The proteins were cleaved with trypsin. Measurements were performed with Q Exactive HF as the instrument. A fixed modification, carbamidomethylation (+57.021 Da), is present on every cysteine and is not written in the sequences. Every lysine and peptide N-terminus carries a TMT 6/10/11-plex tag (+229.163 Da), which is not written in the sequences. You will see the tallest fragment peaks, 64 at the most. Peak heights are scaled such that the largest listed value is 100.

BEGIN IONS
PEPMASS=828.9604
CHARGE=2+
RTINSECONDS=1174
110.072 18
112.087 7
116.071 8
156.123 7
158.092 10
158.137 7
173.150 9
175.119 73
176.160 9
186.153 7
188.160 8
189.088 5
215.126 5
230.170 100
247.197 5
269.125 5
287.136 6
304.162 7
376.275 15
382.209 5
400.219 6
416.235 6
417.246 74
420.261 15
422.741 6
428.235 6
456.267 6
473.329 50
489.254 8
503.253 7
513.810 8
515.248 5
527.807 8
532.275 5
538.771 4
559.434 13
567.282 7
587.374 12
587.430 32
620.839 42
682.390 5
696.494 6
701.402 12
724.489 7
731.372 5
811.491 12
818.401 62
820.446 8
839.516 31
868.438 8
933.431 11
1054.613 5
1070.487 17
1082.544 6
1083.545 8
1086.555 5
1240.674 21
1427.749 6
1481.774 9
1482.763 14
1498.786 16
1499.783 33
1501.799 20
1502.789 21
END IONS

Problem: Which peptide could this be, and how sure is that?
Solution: KHDSGAADLER [99%]

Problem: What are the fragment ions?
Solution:
* 230.17 = cleaved tag
* 417.25 = y3
* 175.12 = y1
* 818.40 = y8
* 620.84 = b8^2
* 587.43 = b1
* 839.52 = b3
* 1240.67 = b8
* 110.07 = immonium H
* 1070.49 = y10
* 559.43 = a1
* 933.43 = y9
* 158.09 = y1-NH3
* 820.45 = precursor-NH3^2
* 527.81 = b6^2
* 724.49 = b2
* 112.09 = immonium R-NH3
* 304.16 = y2
* 287.14 = y2-NH3
* 400.22 = y3-NH3
* 696.49 = a2
* 731.37 = y7
* 532.28 = y4
* 515.25 = y4-NH3
* 1054.61 = b6

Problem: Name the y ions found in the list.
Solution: y1, y2, y3, y4, y7, y8, y9 and y10.